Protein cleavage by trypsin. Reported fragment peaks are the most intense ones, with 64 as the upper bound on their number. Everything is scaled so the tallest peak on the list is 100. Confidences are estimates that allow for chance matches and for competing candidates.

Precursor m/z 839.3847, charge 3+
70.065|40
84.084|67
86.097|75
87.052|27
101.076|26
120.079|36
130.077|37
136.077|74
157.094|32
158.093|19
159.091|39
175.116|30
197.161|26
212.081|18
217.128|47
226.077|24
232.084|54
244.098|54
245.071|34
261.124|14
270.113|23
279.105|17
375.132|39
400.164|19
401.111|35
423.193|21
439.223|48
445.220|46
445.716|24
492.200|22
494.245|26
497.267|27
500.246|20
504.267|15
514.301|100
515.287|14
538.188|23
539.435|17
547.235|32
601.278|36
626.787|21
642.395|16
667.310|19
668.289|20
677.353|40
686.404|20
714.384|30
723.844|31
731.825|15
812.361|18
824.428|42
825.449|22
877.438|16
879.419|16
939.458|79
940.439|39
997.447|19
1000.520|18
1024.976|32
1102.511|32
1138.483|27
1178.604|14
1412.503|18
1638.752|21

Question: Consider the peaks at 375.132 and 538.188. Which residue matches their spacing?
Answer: With a residue mass of 163.063, tyrosine (Y) matches the gap of 163.056.

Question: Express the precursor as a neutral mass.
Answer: The expression (m/z − 1.00728) × 3 evaluates to 2515.132 Da.

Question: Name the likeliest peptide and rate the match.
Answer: NEMYPKDPYLYYDFYPLER
Conf.: 0.99
Other candidates: none in contention

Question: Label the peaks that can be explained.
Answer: 514.301 (y4), 939.458 (y7), 86.097 (immonium L/I), 136.077 (immonium Y), 244.098 (b2), 824.428 (y6), 677.353 (y5), 70.065 (immonium P), 375.132 (b3), 120.079 (immonium F), 1102.511 (y8), 175.116 (y1), 714.384 (PKDPYL internal), 87.052 (a1), 497.267 (y4-NH3), 1138.483 (b9), 226.077 (b2-H2O), 538.188 (b4), 1638.752 (y12), 158.093 (y1-NH3), 877.438 (y13^2+), 261.124 (YP internal)